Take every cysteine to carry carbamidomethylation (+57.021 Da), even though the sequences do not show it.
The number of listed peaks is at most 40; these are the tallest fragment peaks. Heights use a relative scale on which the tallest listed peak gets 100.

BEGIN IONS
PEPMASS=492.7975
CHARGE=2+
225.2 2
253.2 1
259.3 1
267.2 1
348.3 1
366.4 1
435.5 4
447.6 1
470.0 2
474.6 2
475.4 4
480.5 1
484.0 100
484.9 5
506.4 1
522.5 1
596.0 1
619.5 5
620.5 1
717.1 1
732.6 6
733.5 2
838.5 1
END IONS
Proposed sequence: GPLPINFVK - 0.90
Elemental formula: C48H77N11O11
Calculated mass: 983.5804 Da
Organism: Magallana gigas
Marked peaks:
484.0  parent-18(2+)

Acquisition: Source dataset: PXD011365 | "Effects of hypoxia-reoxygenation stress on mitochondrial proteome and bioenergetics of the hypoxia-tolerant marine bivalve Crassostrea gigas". The specimen is from Magallana gigas. Conditions of this sample: material: gill mitochondria; extract: phosphoprotein-enriched mitochondrial proteins. Peptides were generated by digestion with trypsin. MS2 resolution: low (0.5 m/z tolerance).